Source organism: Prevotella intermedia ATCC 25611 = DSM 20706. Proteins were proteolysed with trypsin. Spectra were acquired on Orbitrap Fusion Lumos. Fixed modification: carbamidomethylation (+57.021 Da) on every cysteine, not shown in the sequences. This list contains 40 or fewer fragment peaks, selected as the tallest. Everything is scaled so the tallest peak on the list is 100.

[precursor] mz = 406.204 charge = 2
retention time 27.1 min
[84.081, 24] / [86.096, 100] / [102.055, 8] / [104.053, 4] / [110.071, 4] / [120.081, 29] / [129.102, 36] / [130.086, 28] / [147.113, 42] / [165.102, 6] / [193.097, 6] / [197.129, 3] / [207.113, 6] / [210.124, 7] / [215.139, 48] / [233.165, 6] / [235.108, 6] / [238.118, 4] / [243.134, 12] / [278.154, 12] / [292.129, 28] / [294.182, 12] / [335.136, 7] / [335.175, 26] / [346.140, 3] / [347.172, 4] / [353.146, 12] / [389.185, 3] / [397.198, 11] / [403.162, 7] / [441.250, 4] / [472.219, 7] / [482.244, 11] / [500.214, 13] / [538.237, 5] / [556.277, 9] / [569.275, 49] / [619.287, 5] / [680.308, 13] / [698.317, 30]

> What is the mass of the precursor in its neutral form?
Subtract 1.00728 from the m/z and multiply the result by 2: 810.393 Da.

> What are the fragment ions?
immonium K-NH3 84.081
immonium L/I 86.096
immonium E 102.055
immonium M 104.053
immonium F 120.081
y1-H2O 129.102
y1-NH3 130.086
y1 147.113
internal SF-CO 207.113
a2 215.139
internal SF 235.108
b2 243.134
y2 278.154
internal SFG 292.129
y3 335.175
prec-H2O^2+ 397.198
y4 482.244
y5 569.275
y6-H2O 680.308
y6 698.317

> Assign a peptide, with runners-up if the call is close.
* LESFGMK (very high, 99%)

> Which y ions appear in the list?
y1, y2, y3, y4, y5 and y6.